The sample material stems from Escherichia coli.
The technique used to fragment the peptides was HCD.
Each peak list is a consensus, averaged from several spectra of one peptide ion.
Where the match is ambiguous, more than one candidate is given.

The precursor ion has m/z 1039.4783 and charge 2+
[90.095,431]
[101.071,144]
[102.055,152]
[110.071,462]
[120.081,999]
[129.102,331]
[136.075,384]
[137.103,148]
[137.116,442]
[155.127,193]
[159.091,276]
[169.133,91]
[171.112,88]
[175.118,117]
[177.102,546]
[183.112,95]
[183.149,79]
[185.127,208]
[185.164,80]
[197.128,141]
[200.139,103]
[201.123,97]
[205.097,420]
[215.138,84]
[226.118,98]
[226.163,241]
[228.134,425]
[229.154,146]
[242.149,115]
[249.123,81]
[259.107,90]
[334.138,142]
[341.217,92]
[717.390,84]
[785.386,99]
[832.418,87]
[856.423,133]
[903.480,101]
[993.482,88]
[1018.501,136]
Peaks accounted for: y1+ = 155.13 | y2+ = 226.16 | y8+ = 785.39 | y9+ = 856.42 | y10+ = 993.48 | b2+ = 205.10 | b3+ = 334.14 | y1-H2O+ = 137.12 | a2+ = 177.10 | E immonium = 102.06 | H immonium = 110.07 | F immonium = 120.08 | W immonium = 159.09
Peptide call: GFEFGVFDWHANGTATDAK[Label:13C(6)15N(2)]
Confidence: 90%
Mods: a heavy SILAC label on K19
Chemical formula: C89[13C]6H128N22[15N]2O29
Explained intensity: 51%
Backbone bonds with an ion: 7 of 18
Organism: Escherichia coli